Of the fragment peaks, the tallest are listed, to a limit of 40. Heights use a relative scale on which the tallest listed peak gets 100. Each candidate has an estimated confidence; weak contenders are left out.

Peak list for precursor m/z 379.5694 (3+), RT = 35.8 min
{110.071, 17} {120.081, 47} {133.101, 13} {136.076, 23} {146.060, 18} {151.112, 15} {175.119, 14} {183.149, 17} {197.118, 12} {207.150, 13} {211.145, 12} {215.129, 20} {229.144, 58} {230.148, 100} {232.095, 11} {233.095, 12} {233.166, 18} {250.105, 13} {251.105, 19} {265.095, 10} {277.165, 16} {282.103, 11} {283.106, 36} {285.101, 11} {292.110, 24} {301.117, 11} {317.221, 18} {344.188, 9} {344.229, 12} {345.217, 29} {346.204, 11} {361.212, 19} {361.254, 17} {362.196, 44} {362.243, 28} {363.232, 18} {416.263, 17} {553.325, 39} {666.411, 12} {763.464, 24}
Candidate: LFLPLHQLR - confident
PTMs: none
Formula: C55H89N15O11
Mass error: -0.2 ppm
Intensity explained: 23%
Cleavages seen: 5 of 8
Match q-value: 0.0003
Peak annotations: 120.08 is immonium F | 553.33 is y4 | 763.46 is y6 | 233.17 is a2 | 110.07 is immonium H | 416.26 is y3 | 277.17 is y4++ | 175.12 is y1 | 666.41 is y5

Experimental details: Species of origin: Drosophila melanogaster. Recorded for this sample: strain: Schneider 2 (S2) cells; material: cultured cells; medium: Sf-900II serum-free medium. Digestion was done with trypsin.